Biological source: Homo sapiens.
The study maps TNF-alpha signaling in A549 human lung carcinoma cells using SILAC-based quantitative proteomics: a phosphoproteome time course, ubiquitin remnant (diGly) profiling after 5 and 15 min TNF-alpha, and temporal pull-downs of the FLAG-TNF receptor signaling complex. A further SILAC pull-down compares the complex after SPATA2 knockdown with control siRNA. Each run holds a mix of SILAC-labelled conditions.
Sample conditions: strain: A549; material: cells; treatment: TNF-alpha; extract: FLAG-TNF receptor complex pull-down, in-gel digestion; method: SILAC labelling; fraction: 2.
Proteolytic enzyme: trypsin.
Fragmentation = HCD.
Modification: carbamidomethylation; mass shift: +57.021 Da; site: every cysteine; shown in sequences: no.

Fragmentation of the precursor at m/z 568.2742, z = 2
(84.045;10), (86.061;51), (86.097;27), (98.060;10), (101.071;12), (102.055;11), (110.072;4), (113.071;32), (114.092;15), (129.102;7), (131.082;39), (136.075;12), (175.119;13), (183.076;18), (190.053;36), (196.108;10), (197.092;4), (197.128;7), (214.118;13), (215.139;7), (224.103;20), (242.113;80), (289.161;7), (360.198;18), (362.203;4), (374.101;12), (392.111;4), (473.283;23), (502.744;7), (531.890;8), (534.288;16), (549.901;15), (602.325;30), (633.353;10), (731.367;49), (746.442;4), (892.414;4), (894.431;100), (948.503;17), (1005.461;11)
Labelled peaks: 175.119 (y1 +R); 289.161 (y2 +N); 360.198 (y3 +A); 473.283 (y4 +I); 602.325 (y5 +E); 731.367 (y6 +E); 894.431 (y7 +Y); 242.113 (b2 +[Acetyl]-AQ); 1005.461 (y8-NH3); 502.744 (y8-H2O^2+); 224.103 (b2-H2O); 86.061 (a1); 214.118 (a2); 84.045 (immonium E-H2O); 86.097 (immonium L/I); 101.071 (immonium Q); 102.055 (immonium E); 136.075 (immonium Y)
Proposed peptide: [Acetyl]-AQYEEIANR
Confidence in the match: 99%
PTMs: acetylation on the N-terminus
Formula: C48H74N14O18
Calculated monoisotopic mass: 1134.5306 Da
Protein match: Keratin, type II cytoskeletal 5 (KRT5, P13647)
Location: 344-352
Taxon: Homo sapiens
Stretches of unproven order: A1-Q2